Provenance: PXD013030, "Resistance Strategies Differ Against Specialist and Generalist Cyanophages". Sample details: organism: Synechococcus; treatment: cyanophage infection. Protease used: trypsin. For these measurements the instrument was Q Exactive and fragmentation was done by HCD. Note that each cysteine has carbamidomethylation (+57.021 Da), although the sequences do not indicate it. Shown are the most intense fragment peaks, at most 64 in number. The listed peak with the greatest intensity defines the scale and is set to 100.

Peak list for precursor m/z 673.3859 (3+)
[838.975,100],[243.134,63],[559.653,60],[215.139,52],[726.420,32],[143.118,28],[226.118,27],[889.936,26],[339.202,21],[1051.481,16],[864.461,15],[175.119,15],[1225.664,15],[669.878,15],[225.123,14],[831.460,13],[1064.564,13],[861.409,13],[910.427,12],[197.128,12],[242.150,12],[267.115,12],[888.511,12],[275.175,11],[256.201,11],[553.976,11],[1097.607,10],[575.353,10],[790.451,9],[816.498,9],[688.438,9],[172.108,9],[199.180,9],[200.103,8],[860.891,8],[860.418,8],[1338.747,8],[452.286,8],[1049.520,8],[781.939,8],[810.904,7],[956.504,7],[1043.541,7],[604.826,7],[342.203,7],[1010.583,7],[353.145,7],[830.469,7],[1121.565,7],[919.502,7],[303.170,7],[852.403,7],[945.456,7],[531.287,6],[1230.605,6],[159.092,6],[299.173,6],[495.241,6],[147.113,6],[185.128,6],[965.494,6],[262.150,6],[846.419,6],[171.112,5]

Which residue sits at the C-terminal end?
Arginine, R.

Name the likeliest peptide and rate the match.
ELVPQLIQSGHQLTLVSR
Confidence: secure

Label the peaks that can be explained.
172.108 y3-H2O^2+, 175.119 y1, 197.128 int. VP, 215.139 a2, 225.123 b2-H2O, 226.118 int. PQ, 242.150 int. QL, 243.134 b2, 262.150 y2, 339.202 int. PQL, 342.203 b3, 452.286 int. PQLI, 559.653 y15^3+, 575.353 y5, 604.826 y11-NH3^2+, 669.878 y12^2+, 688.438 y6, 726.420 y13^2+, 781.939 y14-NH3^2+, 790.451 y14^2+, 816.498 y7, 830.469 y15-NH3^2+, 838.975 y15^2+, 888.511 y16^2+, 1010.583 y9, 1097.607 y10, 1225.664 y11, 1338.747 y12